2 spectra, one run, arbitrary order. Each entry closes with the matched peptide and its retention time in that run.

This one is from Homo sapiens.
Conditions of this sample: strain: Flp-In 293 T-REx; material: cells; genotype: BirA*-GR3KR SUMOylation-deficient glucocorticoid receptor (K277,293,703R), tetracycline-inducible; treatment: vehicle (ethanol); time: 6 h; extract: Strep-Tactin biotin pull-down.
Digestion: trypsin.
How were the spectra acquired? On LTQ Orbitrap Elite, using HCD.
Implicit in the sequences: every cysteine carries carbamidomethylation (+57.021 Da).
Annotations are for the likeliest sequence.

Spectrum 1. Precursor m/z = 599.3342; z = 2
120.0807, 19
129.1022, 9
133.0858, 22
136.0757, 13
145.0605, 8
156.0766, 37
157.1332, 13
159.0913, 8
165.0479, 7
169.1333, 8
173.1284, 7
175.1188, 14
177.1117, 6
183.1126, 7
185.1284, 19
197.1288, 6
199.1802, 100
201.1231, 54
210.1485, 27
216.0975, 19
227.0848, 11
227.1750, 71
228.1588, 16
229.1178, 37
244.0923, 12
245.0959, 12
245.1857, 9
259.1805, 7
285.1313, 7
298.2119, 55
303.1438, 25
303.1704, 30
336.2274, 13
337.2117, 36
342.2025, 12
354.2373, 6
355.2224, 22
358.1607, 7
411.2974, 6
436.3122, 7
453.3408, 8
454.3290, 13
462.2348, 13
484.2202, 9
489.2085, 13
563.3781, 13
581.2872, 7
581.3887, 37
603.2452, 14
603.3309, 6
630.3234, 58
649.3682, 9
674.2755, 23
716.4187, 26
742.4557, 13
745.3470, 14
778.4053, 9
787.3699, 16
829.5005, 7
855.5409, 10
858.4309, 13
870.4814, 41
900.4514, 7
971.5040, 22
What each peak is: 120.0807 -> imm. F; 156.0766 -> y1; 199.1802 -> a2; 227.1750 -> b2; 298.2119 -> b3; 303.1438 -> y2; 411.2974 -> b4; 489.2085 -> y4; 603.2452 -> y5; 787.3699 -> y7; 900.4514 -> y8; 971.5040 -> y9
Ranking:
* LIALLANGEFH: 0.99
RT (min): 39.7

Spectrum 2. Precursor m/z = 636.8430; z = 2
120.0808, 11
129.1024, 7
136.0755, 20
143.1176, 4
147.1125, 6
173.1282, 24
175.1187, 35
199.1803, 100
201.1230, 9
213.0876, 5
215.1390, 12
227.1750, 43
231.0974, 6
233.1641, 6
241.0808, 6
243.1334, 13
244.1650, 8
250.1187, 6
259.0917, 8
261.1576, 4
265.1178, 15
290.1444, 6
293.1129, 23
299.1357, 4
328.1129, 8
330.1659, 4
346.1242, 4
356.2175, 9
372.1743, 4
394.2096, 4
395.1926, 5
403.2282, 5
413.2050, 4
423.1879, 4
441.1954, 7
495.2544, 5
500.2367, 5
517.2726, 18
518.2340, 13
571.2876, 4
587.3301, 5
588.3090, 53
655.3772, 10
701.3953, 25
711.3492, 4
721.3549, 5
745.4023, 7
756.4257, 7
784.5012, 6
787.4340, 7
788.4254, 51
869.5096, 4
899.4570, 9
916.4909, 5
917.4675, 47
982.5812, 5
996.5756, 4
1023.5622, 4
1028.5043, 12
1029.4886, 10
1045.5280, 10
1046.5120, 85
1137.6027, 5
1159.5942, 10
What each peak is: 173.1282 -> internal SI-CO; 175.1187 -> y1; 199.1803 -> a2; 201.1230 -> internal SI; 215.1390 -> internal LE-CO; 227.1750 -> b2; 231.0974 -> internal EE-CO; 241.0808 -> internal EE-H2O; 243.1334 -> internal LE; 259.0917 -> internal EE; 290.1444 -> y2; 328.1129 -> internal EES-H2O; 330.1659 -> internal ESI; 346.1242 -> internal EES; 356.2175 -> b3; 372.1743 -> internal LEE; 403.2282 -> y3; 517.2726 -> y4; 571.2876 -> y5-NH3; 588.3090 -> y5; 701.3953 -> y6; 788.4254 -> y7; 899.4570 -> y8-H2O; 917.4675 -> y8; 1028.5043 -> y9-H2O; 1029.4886 -> y9-NH3; 1046.5120 -> y9; 1159.5942 -> y10
Ranking:
* LLEESIANLN(deam)R: 0.99
RT (min): 32.1